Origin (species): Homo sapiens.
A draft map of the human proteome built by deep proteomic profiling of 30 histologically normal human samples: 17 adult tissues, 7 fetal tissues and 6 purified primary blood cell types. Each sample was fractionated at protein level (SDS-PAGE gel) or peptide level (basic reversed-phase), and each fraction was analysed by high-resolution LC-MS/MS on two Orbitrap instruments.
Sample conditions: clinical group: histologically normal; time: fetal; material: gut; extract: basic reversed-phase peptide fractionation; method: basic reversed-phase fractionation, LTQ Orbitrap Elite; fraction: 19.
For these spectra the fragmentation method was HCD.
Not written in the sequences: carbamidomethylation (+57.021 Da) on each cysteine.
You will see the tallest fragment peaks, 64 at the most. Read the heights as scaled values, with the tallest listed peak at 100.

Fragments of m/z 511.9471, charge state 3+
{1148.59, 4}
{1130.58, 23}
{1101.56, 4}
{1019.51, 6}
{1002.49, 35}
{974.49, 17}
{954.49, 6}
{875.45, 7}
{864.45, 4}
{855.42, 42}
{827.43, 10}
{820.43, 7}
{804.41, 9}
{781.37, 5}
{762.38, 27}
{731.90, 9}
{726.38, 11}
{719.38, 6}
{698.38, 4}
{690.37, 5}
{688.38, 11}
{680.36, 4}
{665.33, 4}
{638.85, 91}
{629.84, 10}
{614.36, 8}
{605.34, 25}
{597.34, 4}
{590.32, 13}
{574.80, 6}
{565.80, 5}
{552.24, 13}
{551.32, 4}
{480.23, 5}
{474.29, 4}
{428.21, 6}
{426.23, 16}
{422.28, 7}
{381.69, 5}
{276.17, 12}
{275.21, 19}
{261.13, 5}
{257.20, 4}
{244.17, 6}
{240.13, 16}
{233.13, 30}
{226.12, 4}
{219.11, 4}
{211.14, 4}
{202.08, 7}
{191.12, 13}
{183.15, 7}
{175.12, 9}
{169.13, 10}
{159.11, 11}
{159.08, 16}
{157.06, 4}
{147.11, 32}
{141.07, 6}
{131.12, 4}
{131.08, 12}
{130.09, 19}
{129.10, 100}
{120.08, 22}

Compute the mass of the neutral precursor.
(m/z − 1.00728) × 3 = 1532.819 Da.

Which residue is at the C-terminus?
Lysine [K].

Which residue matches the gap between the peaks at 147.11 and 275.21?
Peak-to-peak difference 128.10; matches lysine (K), residue mass 128.09.

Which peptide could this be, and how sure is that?
ASVPLRTEEEFKK [confident, 99%]

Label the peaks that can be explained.
147.11: y1
275.21: y2
422.28: y3
551.32: y4
680.36: y5
590.32: y9^2
638.85: y10^2
426.23: y10^3
688.38: y11^2
731.90: y12^2
159.08: b2
129.10: y1-18
130.09: y1-17
257.20: y2-18
629.84: y10-18^2
141.07: b2-18
240.13: b3-18
131.08: a2
597.34: int PLRTE
726.38: int PLRTEE
120.08: Imm-F